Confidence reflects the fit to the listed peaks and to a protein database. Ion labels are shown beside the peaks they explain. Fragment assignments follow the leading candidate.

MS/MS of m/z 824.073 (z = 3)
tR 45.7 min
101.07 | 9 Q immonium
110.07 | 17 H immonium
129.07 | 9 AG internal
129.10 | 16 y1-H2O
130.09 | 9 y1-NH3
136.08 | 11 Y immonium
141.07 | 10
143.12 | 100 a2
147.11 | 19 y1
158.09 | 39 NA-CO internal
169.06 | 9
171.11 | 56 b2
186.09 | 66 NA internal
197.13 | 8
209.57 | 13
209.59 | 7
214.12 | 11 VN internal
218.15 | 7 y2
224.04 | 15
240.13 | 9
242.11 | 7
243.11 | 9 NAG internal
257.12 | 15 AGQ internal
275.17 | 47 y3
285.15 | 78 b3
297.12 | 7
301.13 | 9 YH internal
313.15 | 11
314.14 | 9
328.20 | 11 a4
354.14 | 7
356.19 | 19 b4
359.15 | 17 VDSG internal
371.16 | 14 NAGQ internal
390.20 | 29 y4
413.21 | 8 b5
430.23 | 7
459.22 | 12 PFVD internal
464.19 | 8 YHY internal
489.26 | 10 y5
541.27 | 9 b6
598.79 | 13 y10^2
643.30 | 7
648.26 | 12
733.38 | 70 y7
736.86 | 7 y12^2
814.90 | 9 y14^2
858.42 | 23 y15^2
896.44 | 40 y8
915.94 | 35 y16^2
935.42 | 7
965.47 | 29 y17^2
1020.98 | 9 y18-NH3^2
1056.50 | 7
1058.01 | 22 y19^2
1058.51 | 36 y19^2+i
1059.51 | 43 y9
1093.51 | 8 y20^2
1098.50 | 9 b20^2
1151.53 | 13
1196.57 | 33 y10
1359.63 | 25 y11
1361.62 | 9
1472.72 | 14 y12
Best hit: AVNAGQVDSGVIYHYYPFVDGAK
Confidence: 99%
Alternatives: none in contention
PTMs: none; Theoretical neutral mass: 2469.1965 Da; Backbone bonds with an ion: 19 of 22; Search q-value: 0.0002; Order not shown by the fragments: A1-V2, G10-V11, P17-F18

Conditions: Digestion protease: trypsin. What were the spectra measured on? Q Exactive HF.